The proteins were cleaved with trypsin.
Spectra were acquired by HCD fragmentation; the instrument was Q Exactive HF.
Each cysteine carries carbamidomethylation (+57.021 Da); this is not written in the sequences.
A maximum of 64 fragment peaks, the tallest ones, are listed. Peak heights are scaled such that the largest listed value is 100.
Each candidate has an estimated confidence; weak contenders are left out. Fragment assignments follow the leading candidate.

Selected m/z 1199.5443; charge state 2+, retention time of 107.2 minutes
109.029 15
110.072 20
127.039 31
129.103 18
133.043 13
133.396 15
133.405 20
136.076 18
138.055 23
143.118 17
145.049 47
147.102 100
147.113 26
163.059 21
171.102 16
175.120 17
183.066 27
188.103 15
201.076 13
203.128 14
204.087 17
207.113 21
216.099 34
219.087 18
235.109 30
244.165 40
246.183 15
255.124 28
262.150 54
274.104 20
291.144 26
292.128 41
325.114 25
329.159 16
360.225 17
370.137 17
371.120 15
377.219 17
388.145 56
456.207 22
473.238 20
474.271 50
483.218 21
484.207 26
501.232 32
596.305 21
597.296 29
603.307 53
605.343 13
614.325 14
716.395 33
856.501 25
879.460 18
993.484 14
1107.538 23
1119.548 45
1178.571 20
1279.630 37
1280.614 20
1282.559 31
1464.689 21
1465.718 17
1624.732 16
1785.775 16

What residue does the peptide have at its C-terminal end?
That is lysine (K).

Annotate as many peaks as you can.
y1-H2O at 129.10; imm(C(cam)) at 133.04; imm(Y) at 136.08; y1 at 147.11; a2 at 188.10; b2 at 216.10; y2 at 246.18; int. TGD at 274.10; y3 at 360.23; b4-H2O at 370.14; b4-NH3 at 371.12; b4 at 388.15; a5 at 473.24; y4 at 474.27; b5-H2O at 483.22; b5-NH3 at 484.21; b5 at 501.23; b6-H2O at 596.31; b6-NH3 at 597.30; y5 at 603.31; b6 at 614.33; y6 at 716.40; y7 at 879.46; y8 at 993.48; y9 at 1107.54; y10 at 1178.57; y11 at 1279.63; y13 at 1464.69; y14 at 1624.73

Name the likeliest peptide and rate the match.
{"NTGDLLCCGQTANNYLENNVK": "99%"}

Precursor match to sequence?
The theoretical m/z is 1199.5417, which gives an error of +2.1 ppm.

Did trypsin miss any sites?
No.